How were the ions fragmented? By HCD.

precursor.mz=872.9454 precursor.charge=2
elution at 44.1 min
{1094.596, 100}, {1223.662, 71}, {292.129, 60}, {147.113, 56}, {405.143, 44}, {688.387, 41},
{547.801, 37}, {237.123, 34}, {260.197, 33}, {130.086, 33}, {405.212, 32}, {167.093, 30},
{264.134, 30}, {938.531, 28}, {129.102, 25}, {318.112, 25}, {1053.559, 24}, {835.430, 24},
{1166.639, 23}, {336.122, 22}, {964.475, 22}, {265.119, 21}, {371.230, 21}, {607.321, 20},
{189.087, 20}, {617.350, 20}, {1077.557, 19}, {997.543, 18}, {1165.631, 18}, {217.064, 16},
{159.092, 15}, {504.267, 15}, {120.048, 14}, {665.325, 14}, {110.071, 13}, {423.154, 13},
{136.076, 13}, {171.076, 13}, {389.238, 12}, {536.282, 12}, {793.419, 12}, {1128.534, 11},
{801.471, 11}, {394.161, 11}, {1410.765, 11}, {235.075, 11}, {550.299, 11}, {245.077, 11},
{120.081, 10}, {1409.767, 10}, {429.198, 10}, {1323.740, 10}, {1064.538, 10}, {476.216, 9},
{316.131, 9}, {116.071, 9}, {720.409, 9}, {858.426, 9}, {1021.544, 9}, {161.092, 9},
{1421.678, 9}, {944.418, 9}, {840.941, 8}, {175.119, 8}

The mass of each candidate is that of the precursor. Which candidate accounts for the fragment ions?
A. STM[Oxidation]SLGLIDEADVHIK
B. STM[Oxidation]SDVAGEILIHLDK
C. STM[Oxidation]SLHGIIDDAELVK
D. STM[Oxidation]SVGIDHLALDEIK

Choice D, STM[Oxidation]SVGIDHLALDEIK. Number of matched b and y ions: 6 for A, 5 for B, 5 for C and 17 for D.

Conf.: 99%
Annotated peaks:
1223.662  y11
147.113  y1
405.143  b4-18
688.387  y6
260.197  y2
130.086  y1-17
938.531  y8
129.102  y1-18
318.112  b3-18
1053.559  y9
1166.639  y10
336.122  b3
371.230  y3-18
189.087  b2
617.350  y5
217.064  int M[Oxidation]S-18
504.267  y4
110.071  imm. H
423.154  b4
171.076  b2-18
389.238  y3
1128.534  b11
801.471  y7
1410.765  y13 isotope
235.075  int M[Oxidation]S
245.077  int DE
1409.767  y13
429.198  int ALDE
1064.538  b11-64
161.092  a2
944.418  b9
840.941  p-64^2+